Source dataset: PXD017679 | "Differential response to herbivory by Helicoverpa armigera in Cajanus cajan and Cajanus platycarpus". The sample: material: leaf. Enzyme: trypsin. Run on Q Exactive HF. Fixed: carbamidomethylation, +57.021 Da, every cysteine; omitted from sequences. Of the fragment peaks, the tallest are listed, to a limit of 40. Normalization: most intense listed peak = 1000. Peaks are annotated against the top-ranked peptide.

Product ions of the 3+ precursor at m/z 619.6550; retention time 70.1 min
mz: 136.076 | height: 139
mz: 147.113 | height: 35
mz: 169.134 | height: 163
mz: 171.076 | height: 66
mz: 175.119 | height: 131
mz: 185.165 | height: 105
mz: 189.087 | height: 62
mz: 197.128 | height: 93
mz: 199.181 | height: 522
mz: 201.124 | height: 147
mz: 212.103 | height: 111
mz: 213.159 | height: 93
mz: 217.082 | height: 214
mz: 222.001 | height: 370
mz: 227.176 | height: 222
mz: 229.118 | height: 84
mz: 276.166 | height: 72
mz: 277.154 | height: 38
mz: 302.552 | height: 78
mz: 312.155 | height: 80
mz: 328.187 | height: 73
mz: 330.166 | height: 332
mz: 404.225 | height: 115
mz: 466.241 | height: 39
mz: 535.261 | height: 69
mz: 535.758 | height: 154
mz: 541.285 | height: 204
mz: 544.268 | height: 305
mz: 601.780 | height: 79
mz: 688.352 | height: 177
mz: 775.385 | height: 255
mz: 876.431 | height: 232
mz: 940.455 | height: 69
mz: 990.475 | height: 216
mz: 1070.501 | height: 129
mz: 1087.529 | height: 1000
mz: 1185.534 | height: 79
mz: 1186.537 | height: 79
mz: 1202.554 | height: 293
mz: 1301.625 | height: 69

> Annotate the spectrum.
y1 +R = 175.119 | y2 +T = 276.166 | y3 +Q = 404.225 | y4 +H = 541.285 | y5 +F = 688.352 | y6 +S = 775.385 | y7 +T = 876.431 | y8 +N = 990.475 | y9 +P = 1087.529 | y9++ = 544.268 | y10 +D = 1202.554 | y10++ = 601.780 | y11 +V = 1301.625 | b2 +IL = 227.176 | y9-NH3 = 1070.501 | y9-H2O++ = 535.261 | y9-NH3++ = 535.758 | y10-NH3 = 1185.534 | a2 = 199.181 | int TS-H2O = 171.076 | int LV-CO = 185.165 | int TS = 189.087 | int DL-CO = 201.124 | int PN = 212.103 | int LV = 213.159 | int TD = 217.082 | int DL = 229.118 | int VDP = 312.155 | int DLV = 328.187 | int LTD = 330.166 | y10-NH3 iso1 = 1186.537

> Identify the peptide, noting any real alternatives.
ILTDLVDPNTSFHQTR, 0.99

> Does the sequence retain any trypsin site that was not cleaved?
None were missed.